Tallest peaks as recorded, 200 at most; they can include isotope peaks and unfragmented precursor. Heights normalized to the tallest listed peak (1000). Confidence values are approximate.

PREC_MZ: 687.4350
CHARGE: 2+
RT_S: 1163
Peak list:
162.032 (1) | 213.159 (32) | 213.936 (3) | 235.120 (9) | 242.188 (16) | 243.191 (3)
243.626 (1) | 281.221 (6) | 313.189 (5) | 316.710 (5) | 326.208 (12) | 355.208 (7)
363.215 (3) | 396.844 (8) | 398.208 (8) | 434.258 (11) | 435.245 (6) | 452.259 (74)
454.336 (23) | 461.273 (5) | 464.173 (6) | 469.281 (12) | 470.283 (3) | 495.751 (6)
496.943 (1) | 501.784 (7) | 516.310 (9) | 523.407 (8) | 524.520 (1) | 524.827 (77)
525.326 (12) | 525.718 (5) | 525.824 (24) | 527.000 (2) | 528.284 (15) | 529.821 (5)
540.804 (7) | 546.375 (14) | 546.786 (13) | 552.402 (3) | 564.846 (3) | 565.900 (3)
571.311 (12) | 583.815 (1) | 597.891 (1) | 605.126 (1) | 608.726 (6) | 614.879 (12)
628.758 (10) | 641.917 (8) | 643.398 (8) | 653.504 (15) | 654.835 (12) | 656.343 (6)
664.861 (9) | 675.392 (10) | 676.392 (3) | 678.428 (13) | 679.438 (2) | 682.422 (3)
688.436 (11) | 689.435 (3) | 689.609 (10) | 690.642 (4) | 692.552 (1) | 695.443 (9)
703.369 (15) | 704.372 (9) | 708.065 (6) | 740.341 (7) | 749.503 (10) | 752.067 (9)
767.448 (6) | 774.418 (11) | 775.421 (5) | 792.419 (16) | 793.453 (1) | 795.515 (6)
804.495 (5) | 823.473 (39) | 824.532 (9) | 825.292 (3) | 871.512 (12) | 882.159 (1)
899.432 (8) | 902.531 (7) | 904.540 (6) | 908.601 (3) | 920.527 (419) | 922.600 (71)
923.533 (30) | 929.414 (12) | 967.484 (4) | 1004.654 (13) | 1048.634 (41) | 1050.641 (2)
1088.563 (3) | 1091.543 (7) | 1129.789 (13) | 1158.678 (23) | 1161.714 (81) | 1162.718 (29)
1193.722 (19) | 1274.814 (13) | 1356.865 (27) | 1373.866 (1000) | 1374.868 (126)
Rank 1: VIIKPGSVKPHAK
Confidence in the match: 99%
Modified residues: none
Theoretical neutral mass: 1372.8555 Da
Precursor error: -0.0 ppm
Matched intensity: 75%
Termini: one end was not made by the enzyme
Order not shown by the fragments: G6-S7, V8-K9, H11-K13
Peak assignments:
- 213.159: b2
- 355.208: y3
- 363.215: int KPH
- 452.259: y4
- 454.336: b4
- 516.310: y10-NH3++
- 524.827: y10++
- 525.326: y10++ M+1
- 678.428: p-H2O++
- 695.443: b7
- 823.473: y8
- 902.531: y9-H2O
- 920.527: y9
- 922.600: b9
- 1048.634: y10
- 1161.714: y11
- 1162.718: y11 M+1
- 1274.814: y12
- 1373.866: p
- 1374.868: p M+1

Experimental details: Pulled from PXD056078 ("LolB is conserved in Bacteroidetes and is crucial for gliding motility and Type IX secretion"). Biological source: Flavobacterium johnsoniae. Peptides were generated by digestion with trypsin. Note that the instrument was timsTOF Pro.